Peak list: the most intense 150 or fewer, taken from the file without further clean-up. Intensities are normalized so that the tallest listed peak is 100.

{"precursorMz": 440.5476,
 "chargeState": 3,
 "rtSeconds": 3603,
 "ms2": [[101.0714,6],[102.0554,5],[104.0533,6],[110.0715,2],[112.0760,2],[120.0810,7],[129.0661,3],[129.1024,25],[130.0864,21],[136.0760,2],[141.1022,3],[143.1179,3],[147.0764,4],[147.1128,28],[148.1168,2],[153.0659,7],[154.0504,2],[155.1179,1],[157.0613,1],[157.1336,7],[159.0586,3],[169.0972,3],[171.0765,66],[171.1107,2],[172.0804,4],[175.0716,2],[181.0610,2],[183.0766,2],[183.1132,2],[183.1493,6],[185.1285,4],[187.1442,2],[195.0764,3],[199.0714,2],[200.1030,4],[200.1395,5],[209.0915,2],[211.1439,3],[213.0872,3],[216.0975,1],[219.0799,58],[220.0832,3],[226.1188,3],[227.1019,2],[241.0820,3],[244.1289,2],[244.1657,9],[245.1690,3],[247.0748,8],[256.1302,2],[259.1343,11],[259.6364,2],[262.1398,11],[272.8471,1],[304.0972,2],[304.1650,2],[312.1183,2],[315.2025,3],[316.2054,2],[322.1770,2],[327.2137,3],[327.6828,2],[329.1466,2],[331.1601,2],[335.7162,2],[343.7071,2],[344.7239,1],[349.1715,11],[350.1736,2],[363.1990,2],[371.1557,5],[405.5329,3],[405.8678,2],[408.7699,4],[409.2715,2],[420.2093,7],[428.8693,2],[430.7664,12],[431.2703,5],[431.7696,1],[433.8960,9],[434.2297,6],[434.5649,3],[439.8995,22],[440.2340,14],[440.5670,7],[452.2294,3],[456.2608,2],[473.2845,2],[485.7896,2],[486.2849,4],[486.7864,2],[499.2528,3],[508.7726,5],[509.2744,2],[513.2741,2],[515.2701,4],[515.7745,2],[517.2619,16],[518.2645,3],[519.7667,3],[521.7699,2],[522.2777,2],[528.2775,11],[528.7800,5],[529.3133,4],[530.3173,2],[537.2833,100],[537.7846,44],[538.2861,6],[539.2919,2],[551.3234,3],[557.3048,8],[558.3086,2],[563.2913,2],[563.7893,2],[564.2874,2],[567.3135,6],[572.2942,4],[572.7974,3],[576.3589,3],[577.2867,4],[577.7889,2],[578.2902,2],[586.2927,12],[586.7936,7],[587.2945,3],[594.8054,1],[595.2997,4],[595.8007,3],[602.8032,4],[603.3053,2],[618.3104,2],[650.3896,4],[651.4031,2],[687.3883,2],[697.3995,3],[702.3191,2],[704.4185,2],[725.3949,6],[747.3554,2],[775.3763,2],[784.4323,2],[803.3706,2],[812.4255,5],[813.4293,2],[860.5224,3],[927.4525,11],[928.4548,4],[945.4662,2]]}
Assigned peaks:
- imm. E, 102.0554
- imm. M, 104.0533
- y1-H2O, 129.1024
- y1-NH3, 130.0864
- int(PA-CO), 141.1022
- y1, 147.1128
- y1 13C, 148.1168
- int(PA), 169.0972
- a2, 219.0799
- a2 13C, 220.0832
- y2-H2O, 244.1289
- b2, 247.0748
- int(PAS), 256.1302
- y5^2, 259.1343
- y5^2 13C, 259.6364
- y2, 262.1398
- b3, 304.0972
- int(GLR), 327.2137
- y3-H2O, 331.1601
- y3, 349.1715
- y3 13C, 350.1736
- int(PASD), 371.1557
- y4, 420.2093
- y8^2, 452.2294
- y5-H2O, 499.2528
- y9^2, 508.7726
- y9^2 13C, 509.2744
- y5, 517.2619
- y5 13C, 518.2645
- y10-H2O^2, 528.2775
- y10-H2O^2 13C, 528.7800
- y10^2, 537.2833
- y10^2 13C, 537.7846
- y10^2 13C2, 538.2861
- y11^2, 602.8032
- y11^2 13C, 603.3053
- y6, 618.3104
- b6, 702.3191
- y7, 747.3554
- a7, 775.3763
- b7, 803.3706
Plausible peptides: {"DMGLRETPASDK": "99%"}
PTMs: none
Monoisotopic mass: 1318.6187 Da
Precursor error: +1.7 ppm
Intensity explained: 49%
Cleavages seen: 11 of 11
Organism: Homo sapiens
Observed mass: 1318.621 Da
Order taken from the database: none

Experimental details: Sample organism: Homo sapiens. Protease: trypsin. Peptides were fragmented with HCD.